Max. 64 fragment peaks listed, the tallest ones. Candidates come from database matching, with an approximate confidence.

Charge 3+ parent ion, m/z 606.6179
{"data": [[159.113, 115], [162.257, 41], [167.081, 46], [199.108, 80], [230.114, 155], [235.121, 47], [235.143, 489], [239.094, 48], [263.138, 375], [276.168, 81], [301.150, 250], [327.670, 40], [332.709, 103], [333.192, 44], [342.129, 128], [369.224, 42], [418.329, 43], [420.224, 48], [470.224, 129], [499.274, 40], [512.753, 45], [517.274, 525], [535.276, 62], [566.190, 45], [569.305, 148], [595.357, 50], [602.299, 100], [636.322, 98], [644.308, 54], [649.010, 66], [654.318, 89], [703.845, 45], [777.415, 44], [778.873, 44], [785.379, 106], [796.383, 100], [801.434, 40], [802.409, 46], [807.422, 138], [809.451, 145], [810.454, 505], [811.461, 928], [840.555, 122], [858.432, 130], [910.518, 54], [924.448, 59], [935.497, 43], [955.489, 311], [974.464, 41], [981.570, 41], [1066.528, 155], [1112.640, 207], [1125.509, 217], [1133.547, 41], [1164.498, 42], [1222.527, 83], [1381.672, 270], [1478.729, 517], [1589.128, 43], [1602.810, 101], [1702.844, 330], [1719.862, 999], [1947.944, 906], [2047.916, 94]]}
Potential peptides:
* KGQVIS[Phospho]PDQMHPSWK - 99%
Modifications: phosphorylation on S6
Formula: C77H121N22O25PS
Calculated mass: 1816.8332 Da
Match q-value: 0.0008
Order not fixed by the main ion series: K1-S6, P7-Q9, W14-K15
Fragment matches: 333.192 (y2), 420.224 (y3), 517.274 (y4), 327.670 (y5^2), 785.379 (y6), 1125.509 (y9), 1164.498 (b10), 499.274 (y4-H2O), 636.322 (y5-H2O), 654.318 (y11-H3PO4^2), 703.845 (y12-H3PO4^2), 796.383 (y14-H3PO4^2), 595.357 (b6-H3PO4), 807.422 (b8-H3PO4), 935.497 (b9-H3PO4), 1066.528 (b10-H3PO4), 602.299 (b11-H3PO4^2)

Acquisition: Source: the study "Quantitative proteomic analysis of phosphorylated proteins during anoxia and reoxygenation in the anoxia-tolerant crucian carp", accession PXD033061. The sample under study is from Carassius carassius. The protease used was trypsin. Measured on Q Exactive.